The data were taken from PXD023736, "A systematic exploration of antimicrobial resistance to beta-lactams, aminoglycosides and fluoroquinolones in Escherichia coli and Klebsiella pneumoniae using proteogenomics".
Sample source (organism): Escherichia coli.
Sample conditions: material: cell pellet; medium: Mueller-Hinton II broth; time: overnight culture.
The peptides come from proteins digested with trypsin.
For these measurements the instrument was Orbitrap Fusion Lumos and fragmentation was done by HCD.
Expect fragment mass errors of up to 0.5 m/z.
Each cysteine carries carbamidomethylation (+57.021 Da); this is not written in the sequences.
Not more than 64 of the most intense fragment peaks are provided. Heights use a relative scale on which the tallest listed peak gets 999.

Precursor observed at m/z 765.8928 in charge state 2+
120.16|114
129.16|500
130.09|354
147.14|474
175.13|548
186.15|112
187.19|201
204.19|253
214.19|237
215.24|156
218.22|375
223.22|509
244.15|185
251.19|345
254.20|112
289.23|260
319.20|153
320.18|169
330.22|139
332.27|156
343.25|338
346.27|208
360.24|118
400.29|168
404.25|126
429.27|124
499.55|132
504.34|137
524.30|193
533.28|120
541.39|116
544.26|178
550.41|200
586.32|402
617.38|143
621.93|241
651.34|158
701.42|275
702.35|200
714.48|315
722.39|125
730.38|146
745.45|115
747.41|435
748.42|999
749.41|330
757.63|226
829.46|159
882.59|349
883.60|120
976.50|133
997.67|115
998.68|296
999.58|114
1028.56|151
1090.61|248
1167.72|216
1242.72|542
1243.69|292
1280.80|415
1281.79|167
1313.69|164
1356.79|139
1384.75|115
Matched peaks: {"147.14": "y1 +K", "218.22": "y2 +A", "289.23": "y3 +A", "404.25": "y4 +D", "533.28": "y5 +E", "215.24": "b2 +LT", "541.39": "b5 +GIR", "883.60": "b8 +VEN", "998.68": "b9 +D", "1242.72": "b11 +ED", "1313.69": "b12 +A", "1384.75": "b13 +A", "129.16": "y1-H2O", "254.20": "b3-H2O", "524.30": "b5-NH3", "187.19": "a2", "244.15": "a3", "999.58": "b9 iso1", "1243.69": "b11 iso1"}
Rank 1: LTGIRVENDEDAAK, high, 99%
Chemical formula: C63H107N19O25; Error: +1.6 ppm; Share of listed intensity explained: 29%; Bond coverage: 8 of 13; Residues the ladder does not order: L1-T2, G3-R5, V6-N8